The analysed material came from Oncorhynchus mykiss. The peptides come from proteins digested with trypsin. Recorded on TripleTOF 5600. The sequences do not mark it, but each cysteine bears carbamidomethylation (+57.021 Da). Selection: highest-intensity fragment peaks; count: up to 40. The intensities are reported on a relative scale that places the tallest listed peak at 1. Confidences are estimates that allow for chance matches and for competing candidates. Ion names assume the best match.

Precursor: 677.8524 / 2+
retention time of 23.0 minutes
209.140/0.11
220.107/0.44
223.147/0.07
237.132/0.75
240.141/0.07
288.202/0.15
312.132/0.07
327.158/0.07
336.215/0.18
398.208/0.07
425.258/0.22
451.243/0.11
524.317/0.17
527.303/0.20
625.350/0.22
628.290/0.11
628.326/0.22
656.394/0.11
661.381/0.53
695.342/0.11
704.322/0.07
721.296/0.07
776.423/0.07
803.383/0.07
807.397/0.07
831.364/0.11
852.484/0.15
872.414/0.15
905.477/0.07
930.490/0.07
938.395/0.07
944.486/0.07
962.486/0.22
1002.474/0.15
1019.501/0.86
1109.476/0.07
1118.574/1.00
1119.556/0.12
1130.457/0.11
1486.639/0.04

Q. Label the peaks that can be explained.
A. a2 at 209.140, b2 at 237.132, y2 at 288.202, y3 at 425.258, y11^2+ at 628.326, y5 at 661.381, y6 at 776.423, a8 at 803.383, b8 at 831.364, y7 at 905.477, y8-H2O at 944.486, y8 at 962.486, y9-NH3 at 1002.474, y9 at 1019.501, y10 at 1118.574

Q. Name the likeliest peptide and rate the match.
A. VHVGGEDHVHLR
Confidence: confident